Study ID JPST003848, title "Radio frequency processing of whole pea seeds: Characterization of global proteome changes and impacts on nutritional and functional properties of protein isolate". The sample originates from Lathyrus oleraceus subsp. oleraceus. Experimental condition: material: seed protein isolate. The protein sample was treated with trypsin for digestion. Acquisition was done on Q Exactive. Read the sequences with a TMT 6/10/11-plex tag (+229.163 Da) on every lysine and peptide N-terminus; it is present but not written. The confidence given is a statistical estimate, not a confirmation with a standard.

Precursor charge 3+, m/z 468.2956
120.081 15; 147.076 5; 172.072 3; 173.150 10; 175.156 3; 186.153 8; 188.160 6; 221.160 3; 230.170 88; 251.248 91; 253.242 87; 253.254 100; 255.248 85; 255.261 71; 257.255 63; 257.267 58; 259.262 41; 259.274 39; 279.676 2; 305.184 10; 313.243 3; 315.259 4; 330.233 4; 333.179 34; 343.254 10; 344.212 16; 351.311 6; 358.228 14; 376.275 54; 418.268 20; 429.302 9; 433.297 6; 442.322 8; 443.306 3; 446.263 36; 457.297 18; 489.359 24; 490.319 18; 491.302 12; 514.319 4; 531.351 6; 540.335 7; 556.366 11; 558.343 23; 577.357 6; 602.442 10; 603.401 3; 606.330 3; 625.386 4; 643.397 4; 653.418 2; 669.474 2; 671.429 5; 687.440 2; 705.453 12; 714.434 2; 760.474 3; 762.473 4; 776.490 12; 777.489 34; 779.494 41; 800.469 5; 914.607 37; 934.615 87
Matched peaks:
- 376.275: y1
- 433.297: y2
- 490.319: y3
- 603.401: y4
- 358.228: b1
- 457.297: b2
- 558.343: b3
- 671.429: b4
- 800.469: b5
- 714.434: y5-H2O
- 514.319: y8-H2O^2+
- 540.335: b3-H2O
- 653.418: b4-H2O
- 330.233: a1
- 429.302: a2
- 230.170: tag ion
Top candidate: QVTLELGGK - very likely, 90%
Chemical formula: C57[13C]8H113N13[15N]2O18 | Mass error: +3.7 ppm | Backbone bonds with an ion: 8 of 8 | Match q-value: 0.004 | Order not shown by the fragments: none